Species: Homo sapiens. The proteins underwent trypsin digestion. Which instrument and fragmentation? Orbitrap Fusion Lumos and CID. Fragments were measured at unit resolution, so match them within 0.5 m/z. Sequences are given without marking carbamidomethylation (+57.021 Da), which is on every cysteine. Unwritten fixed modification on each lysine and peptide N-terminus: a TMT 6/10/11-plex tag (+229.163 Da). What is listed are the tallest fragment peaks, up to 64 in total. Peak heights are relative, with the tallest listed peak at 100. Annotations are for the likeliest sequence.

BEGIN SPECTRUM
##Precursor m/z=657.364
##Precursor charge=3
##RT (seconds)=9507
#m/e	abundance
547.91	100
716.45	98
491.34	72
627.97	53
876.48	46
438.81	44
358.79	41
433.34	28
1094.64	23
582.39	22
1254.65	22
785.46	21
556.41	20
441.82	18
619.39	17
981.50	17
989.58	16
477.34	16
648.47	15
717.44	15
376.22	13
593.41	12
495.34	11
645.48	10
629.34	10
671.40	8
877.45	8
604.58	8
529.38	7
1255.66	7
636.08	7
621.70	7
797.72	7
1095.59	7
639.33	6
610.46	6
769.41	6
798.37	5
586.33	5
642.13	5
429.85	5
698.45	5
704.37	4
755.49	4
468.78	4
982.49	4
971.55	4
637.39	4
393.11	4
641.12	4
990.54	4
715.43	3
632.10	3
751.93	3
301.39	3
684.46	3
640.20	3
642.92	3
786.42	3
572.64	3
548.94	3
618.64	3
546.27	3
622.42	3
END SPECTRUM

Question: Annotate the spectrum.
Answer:
y1 +K	376.22
y2 +G	433.34
y3 +W	619.39
y4 +P	716.45
y4++	358.79
y5 +C	876.48
y5++	438.81
y6 +L	989.58
y6++	495.34
y8++ +PV	593.41
b4	671.40
b5 +N	785.46
b6++ +P	441.82
b7 +V	981.50
b7++	491.34
b8 +L	1094.64
b8++	547.91
b9 +C	1254.65
b9++	627.97
b11++ +PW	769.41
y4-H2O	698.45
y4 iso1	717.44
b5 iso1	786.42
y5 iso1	877.45
b7 iso1	982.49
y6 iso1	990.54
b8 iso1	1095.59
b9 iso1	1255.66

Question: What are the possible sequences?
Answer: APICNPVLCPWGK
Confidence: very strong, 99%

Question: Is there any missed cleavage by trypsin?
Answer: Missed sites: 0.

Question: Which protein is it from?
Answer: S-formylglutathione hydrolase (ESD, P10768), residues 173 to 185.